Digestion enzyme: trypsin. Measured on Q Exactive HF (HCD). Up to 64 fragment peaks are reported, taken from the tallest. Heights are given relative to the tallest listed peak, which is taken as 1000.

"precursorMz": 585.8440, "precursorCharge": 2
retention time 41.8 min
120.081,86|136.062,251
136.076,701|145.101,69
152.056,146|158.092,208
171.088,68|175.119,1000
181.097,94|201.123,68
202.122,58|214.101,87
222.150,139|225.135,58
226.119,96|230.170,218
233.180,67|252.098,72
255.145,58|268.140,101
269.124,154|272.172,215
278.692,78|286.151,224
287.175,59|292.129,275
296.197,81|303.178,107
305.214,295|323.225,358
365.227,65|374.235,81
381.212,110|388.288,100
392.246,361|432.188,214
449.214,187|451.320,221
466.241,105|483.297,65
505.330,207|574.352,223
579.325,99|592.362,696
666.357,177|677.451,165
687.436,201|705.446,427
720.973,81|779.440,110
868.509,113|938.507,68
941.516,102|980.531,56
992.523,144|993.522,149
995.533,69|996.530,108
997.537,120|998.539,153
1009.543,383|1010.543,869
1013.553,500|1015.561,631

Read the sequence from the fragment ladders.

The neutral mass of the precursor (m/z 585.8440, 2+) is 1169.673 Da.

Starting from water plus a proton (19.018), the y series reads from the C-terminus:
y1 175.119: +156.101 = R
y2 303.178: +128.059 = Q
y3 466.241: +163.063 = Y
y4 579.325: +113.084 = L/I
y5 666.357: +87.032 = S
y6 779.440: +113.083 = L/I
From the last y ion to the intact peptide (MH+): 391.24 = S with the terminal +304.21

Beginning at a proton (1.007), read the b ions from the N-terminus:
b1 392.246: +391.239 = S with the terminal +304.21
b2 505.330: +113.084 = L/I
b3 592.362: +87.032 = S
b4 705.446: +113.084 = L/I
b5 868.509: +163.063 = Y
Interval from the last b ion to the full peptide (MH+ less H2O): 284.16 = a gap (could be Q + R, in either order)

Spectrum assigned to (tmtpro)-SISLYQR (calc. 1169.673 Da). Note that the steps do not separate L from I.

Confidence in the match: 0.99
Interpreted peaks: y1+ at 175.119; immonium Y at 136.076; b3+ at 592.362; b4+ at 705.446; b1+ at 392.246; tag ion at 305.214; int YQ at 292.129; y2-NH3+ at 286.151; b3-H2O+ at 574.352; y1-NH3+ at 158.092; b2+ at 505.330; b4-H2O+ at 687.436; y3-NH3+ at 449.214; y5+ at 666.357; a4+ at 677.451; b5+ at 868.509; y6+ at 779.440; y2+ at 303.178; y3+ at 466.241; y4+ at 579.325; int IS at 201.123